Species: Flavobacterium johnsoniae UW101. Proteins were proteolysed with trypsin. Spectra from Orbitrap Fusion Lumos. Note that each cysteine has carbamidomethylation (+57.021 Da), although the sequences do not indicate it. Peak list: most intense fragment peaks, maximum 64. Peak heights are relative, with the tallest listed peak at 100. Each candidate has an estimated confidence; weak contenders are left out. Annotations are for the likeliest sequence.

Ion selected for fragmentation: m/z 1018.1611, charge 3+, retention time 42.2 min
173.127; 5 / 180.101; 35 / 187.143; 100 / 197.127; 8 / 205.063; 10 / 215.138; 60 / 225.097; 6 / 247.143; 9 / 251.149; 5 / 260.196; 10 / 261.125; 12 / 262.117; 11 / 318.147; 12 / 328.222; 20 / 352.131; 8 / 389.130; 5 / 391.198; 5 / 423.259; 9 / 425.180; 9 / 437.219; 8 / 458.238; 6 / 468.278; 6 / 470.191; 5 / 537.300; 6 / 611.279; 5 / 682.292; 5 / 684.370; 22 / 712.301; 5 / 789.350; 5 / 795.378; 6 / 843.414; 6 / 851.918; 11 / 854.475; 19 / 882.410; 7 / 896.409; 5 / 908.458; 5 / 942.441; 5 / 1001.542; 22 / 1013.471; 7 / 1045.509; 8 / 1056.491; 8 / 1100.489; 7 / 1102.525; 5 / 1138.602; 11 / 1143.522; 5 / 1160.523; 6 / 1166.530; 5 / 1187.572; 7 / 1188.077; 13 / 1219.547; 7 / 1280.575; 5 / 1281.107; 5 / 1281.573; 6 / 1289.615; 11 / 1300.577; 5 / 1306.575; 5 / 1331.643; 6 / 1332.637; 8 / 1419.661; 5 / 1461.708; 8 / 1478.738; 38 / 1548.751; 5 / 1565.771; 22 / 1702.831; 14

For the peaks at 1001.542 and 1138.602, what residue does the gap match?
Here the gap is 137.060, a match for histidine (H) with its residue mass of 137.059.

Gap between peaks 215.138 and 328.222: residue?
The spacing of 113.084 matches leucine or isoleucine (L/I), whose residue mass is 113.084.

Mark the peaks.
y2 = 260.196, y3 = 423.259, y4 = 537.300, y5 = 684.370, y7 = 854.475, y8 = 1001.542, y9 = 1138.602, y12 = 1478.738, y13 = 1565.771, y14 = 1702.831, y14++ = 851.918, y15++ = 908.458, y19++ = 1102.525, y21++ = 1187.572, y23++ = 1289.615, b2 = 215.138, b3 = 328.222, b11 = 1166.530, y12-NH3 = 1461.708, y13-NH3 = 1548.751, y23-NH3++ = 1281.107, b2-H2O = 197.127, b5-CH4SO = 468.278, b13-H2O = 1332.637, a2 = 187.143, M[+15.9949]G internal = 205.063, HS internal = 225.097, IH internal = 251.149, LM[+15.9949] internal = 261.125, FN internal = 262.117, LM[+15.9949]G internal = 318.147, M[+15.9949]GF internal = 352.131, DSDA internal = 389.130, NYL internal = 391.198, FNY internal = 425.180, PNEHFG internal = 682.292, y21++ iso1 = 1188.077

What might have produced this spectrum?
TILM[+15.9949]GFGLDSDAIHSPNEHFGIFNYLK (near certain)

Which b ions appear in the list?
b2, b3 and b11.

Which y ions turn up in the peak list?
y2, y3, y4, y5, y7, y8, y9, y12, y13, y14, y15, y19, y21 and y23.

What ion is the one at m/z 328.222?
m/z 328.222 = b3; the first 3 residues (TIL), charge 1+.

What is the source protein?
Peptidase subfamily M20A peptidase dimerisation domain protein (Fjoh_1360, A5FK78), residues 419 to 445.